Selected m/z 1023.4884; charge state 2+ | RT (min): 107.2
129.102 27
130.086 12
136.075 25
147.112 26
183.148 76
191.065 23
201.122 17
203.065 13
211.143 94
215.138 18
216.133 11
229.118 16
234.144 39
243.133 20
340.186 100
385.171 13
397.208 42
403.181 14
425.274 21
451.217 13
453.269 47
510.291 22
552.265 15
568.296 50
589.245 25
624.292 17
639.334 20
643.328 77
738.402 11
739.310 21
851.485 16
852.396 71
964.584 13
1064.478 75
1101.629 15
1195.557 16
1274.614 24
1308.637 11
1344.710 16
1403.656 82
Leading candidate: AQCLAHDLPDPLEPLEIDG
Estimated confidence: 0.85
PTMs: none; Molecular formula: C89H140N22O31S; Monoisotopic mass: 2044.9776 Da; Intensity explained: 48%; Cleavages seen: 7 of 18; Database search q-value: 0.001; Observed mass: 2044.962 Da; Peptide ends: one end was not made by the enzyme
Matched peaks:
129.102 27 (?)
130.086 12 (?)
136.075 25 (?)
147.112 26 (?)
183.148 76 (?)
191.065 23 (y2)
201.122 17 (?)
203.065 13 (?)
211.143 94 (?)
215.138 18 (?)
216.133 11 (?)
229.118 16 (?)
234.144 39 (?)
243.133 20 (?)
340.186 100 (int PLE)
385.171 13 (?)
397.208 42 (?)
403.181 14 (?)
425.274 21 (?)
451.217 13 (?)
453.269 47 (int LEPL)
510.291 22 (?)
552.265 15 (int PDPLE)
568.296 50 (int PLEID)
589.245 25 (?)
624.292 17 (b6)
639.334 20 (?)
643.328 77 (y6)
738.402 11 (?)
739.310 21 (b7)
851.485 16 (?)
852.396 71 (b8)
964.584 13 (?)
1064.478 75 (b10)
1101.629 15 (?)
1195.557 16 (?)
1274.614 24 (b12)
1308.637 11 (?)
1344.710 16 (?)
1403.656 82 (b13)

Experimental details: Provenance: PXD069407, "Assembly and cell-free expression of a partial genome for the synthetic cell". Sample conditions: material: cell-free expression reaction (PURE system); time: 16 h at 37 °C; extract: tryptic digest. Digestion: trypsin. Acquisition was done on Q Exactive.